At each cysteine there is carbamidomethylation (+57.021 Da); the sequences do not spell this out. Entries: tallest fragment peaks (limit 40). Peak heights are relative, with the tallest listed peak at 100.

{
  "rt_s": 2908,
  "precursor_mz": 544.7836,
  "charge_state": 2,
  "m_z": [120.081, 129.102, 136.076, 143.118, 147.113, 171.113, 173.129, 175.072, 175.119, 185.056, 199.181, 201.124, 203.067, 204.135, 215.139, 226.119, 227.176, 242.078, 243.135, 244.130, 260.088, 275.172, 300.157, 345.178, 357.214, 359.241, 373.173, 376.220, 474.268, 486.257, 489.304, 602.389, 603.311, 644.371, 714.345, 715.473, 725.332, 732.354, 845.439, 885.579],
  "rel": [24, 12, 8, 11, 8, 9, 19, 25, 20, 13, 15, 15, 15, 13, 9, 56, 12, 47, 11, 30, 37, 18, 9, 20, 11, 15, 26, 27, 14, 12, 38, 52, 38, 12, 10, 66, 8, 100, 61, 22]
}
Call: [+43.0058]-SLLEEDAIR [fairly high, 90%]
Modified residues: carbamylation on the N-terminus
Formula: C45H77N13O18
Mass error: +1.6 ppm
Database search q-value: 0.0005
Observed mass: 1087.553 Da
Assignments: {"y6": 732.35, "y7": 845.44, "b2-H2O": 226.12, "y5": 603.31, "b2": 244.13, "y1": 175.12, "y3": 359.24, "y4": 474.27, "b4": 486.26, "b3": 357.21, "y6-H2O": 714.35, "int(DAI)": 300.16}

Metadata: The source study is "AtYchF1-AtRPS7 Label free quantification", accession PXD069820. The origin of the sample is Arabidopsis thaliana. Total protein from 11-day-old whole seedlings, chloroform-methanol precipitation, urea lysis, DTT/iodoacetamide, overnight tryptic digestion, C18 desalting; label-free LC-MS/MS on an Orbitrap Fusion Lumos. Sample details: material: whole seedlings; time: 11 days old. Proteins were proteolysed with trypsin. Instrument: Orbitrap Fusion Lumos (fragmentation by HCD).